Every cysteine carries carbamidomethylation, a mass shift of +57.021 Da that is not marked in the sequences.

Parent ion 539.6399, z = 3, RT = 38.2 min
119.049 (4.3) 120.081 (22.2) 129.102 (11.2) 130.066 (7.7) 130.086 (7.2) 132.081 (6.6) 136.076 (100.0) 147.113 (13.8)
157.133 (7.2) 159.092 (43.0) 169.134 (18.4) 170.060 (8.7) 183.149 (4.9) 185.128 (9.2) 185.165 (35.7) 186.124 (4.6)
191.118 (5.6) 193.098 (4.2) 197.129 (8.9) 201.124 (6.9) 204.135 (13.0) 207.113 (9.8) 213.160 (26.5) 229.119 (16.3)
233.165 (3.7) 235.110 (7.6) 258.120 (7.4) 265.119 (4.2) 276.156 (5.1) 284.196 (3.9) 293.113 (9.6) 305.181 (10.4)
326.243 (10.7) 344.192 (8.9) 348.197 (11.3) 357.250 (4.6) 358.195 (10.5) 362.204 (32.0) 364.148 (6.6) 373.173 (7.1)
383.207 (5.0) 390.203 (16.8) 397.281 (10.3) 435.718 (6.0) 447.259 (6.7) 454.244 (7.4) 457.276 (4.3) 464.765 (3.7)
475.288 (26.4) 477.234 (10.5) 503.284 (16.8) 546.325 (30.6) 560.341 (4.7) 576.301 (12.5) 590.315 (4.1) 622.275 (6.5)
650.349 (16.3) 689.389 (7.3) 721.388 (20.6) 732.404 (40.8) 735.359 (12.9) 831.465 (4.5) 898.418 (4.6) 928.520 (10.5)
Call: IVIAYEPVWAIGTGK
How sure: high, 99%
Precursor mass error: +0.3 ppm
Share of listed intensity explained: 71%
Bond coverage: 13 of 14
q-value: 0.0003
Residues whose order the peaks leave open: I1-V2
Peak assignments:
y1-H2O 129.102
y1-NH3 130.086
imm. Y 136.076
y1 147.113
internal IA-CO 157.133
imm. W 159.092
internal PV-CO 169.134
internal IA 185.128
a2 185.165
y2-H2O 186.124
internal PV 197.129
y2 204.135
internal AY-CO 207.113
b2 213.160
internal AY 235.110
internal YE-CO 265.119
internal VIA 284.196
internal YE 293.113
y3 305.181
b3 326.243
y4-H2O 344.192
y7-NH3 2+ 358.195
y4 362.204
internal AYE 364.148
internal PVW 383.207
b4 397.281
internal VIAY 447.259
internal PVWA 454.244
y5-H2O 457.276
y9 2+ 464.765
y5 475.288
internal IAYE 477.234
y6 546.325
b5 560.341
b6 689.389
y7 732.404
y8 831.465
y9 928.520
Further peaks fit a co-eluting peptide: LPHLGCGYAFINEK (3+), giving y2 276.156, y4 503.284, y5 650.349, y6 721.388, b7 735.359, b8 898.418

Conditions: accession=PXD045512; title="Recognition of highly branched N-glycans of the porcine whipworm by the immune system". The biological material was derived from Trichuris suis. SDS-PAGE band excised, reduced, alkylated, in-gel trypsin digestion; nano-LC on Acclaim PepMap C18 (25 cm) with acetonitrile/formic acid gradient; Q Exactive HF Orbitrap, positive mode, top-10 HCD data-dependent acquisition. Digestion was done with trypsin.